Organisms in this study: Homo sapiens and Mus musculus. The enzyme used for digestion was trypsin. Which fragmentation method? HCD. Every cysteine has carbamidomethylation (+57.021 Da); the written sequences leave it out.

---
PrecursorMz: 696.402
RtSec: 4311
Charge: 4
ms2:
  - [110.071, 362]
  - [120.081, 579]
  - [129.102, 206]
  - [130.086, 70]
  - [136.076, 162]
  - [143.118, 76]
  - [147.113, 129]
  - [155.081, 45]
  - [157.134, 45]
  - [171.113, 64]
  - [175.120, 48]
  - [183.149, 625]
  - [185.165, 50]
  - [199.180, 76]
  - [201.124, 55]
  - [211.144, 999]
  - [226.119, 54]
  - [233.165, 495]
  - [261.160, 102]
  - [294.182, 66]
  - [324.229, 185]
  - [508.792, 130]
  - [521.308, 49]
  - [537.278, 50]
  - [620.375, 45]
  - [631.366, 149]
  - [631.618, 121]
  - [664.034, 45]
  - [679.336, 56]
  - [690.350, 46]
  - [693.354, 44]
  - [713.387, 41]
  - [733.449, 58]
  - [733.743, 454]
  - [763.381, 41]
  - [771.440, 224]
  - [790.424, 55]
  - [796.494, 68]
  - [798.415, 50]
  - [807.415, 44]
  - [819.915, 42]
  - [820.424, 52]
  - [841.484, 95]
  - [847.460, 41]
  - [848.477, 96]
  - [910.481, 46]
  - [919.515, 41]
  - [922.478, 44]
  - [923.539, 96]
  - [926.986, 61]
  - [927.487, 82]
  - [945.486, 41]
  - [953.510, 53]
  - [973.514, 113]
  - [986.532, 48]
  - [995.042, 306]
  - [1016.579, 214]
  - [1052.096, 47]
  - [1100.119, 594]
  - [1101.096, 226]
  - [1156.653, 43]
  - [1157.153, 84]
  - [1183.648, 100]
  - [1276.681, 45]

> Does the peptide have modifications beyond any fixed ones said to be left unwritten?
Nope.

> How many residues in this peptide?
Length: 24 residues.

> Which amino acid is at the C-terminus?
Lysine, written K.

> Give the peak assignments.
{"120.081": "Imm-F", "129.102": "y1-H2O+", "130.086": "y1-NH3+", "136.076": "Imm-Y", "147.113": "y1+", "183.149": "IP-CO internal", "211.144": "IP internal", "233.165": "a2+", "261.160": "b2+", "294.182": "y2+", "324.229": "IPL internal", "508.792": "y9++", "521.308": "y4+", "620.375": "y5+", "631.366": "y22++++", "631.618": "y22++++ iso1", "733.743": "y19+++", "771.440": "y20+++", "841.484": "y22+++", "848.477": "y7+", "919.515": "y8+", "923.539": "b16-H2O++", "986.532": "y17-NH3++", "995.042": "y17++", "1016.579": "y9+", "1100.119": "y19++", "1156.653": "y20++", "1157.153": "y20++ iso1", "1276.681": "y11+"}

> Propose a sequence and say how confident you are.
FIPLIPIPERTTKPYPADIVVQFK
Est. probability: 99%